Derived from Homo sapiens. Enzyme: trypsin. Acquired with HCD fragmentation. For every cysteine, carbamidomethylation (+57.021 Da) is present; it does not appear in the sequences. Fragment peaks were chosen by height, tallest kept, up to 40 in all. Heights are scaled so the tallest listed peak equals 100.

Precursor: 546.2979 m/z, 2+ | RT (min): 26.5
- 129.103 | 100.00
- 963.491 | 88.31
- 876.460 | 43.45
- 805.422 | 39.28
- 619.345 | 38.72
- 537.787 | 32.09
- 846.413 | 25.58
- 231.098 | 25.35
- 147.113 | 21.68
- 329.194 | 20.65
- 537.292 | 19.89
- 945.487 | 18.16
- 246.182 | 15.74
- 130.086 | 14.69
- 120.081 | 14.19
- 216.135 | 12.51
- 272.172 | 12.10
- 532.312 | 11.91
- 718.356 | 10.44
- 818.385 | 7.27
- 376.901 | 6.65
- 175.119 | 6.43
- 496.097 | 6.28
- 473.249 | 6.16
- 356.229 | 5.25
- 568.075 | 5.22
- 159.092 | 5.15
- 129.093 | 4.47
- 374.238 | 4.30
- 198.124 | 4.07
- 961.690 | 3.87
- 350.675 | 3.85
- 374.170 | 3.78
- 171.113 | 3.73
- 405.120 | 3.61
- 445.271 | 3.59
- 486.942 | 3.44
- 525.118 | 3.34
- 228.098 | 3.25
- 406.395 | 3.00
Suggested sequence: KSAWSSAQVK 99%
PTMs: none; Elemental formula: C48H78N14O15; Calculated mass: 1090.5771 Da; Precursor error: +3.8 ppm; Intensity explained: 79%; Backbone bonds with an ion: 8 of 9; Species: Homo sapiens; Neutral mass: 1090.581 Da; Residues the ladder does not order: S6-A7
Fragment annotation:
ion	m/z
y1-H2O	129.103
y1-NH3	130.086
y1	147.113
immonium W	159.092
b2-H2O	198.124
b2	216.135
y2	246.182
b7-H2O++	350.675
y3-H2O	356.229
internal-SSAQ	374.170
y3	374.238
b4	473.249
y5	532.312
precursor-H2O++	537.292
precursor-NH3++	537.787
y6	619.345
b7	718.356
y7	805.422
b8	846.413
y8	876.460
b9	945.487
y9	963.491